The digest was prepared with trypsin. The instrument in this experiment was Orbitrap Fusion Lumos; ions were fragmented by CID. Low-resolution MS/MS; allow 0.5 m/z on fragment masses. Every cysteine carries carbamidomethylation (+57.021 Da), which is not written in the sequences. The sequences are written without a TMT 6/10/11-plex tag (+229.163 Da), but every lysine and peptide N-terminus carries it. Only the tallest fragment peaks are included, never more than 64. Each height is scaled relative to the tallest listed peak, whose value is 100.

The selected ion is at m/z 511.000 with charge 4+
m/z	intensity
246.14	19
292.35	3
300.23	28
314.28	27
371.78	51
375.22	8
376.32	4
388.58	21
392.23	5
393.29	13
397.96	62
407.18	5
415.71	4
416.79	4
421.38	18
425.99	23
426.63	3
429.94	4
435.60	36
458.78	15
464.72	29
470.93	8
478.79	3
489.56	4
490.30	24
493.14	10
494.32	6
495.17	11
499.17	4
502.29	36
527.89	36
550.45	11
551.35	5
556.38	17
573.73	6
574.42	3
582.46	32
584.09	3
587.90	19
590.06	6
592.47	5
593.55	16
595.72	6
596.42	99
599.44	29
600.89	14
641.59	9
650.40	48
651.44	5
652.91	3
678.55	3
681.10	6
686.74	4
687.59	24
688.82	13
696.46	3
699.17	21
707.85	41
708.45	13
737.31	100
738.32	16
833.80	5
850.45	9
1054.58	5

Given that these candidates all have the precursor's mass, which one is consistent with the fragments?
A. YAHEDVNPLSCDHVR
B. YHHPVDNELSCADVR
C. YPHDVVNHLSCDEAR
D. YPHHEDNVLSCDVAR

It is C, YPHDVVNHLSCDEAR.

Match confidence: 0.99
What each peak is:
* 246.14 = y2
* 375.22 = y3
* 737.31 = y6
* 850.45 = y7
* 425.99 = y7++
* 600.89 = y10++
* 707.85 = y12++
* 393.29 = b1
* 314.28 = b3++
* 371.78 = b4++
* 421.38 = b5++
* 470.93 = b6++
* 1054.58 = b7
* 527.89 = b7++
* 596.42 = b8++
* 397.96 = b8+++
* 652.91 = b9++
* 435.60 = b9+++
* 696.46 = b10++
* 464.72 = b10+++
* 556.38 = b12+++
* 416.79 = y7-H2O++
* 687.59 = b10-H2O++
* 490.30 = b2 or y4
* 550.45 = y14+++ or b12-H2O+++
* 599.44 = a3 or b13+++
* 650.40 = y11++ or y5
* 738.32 = y6 M+1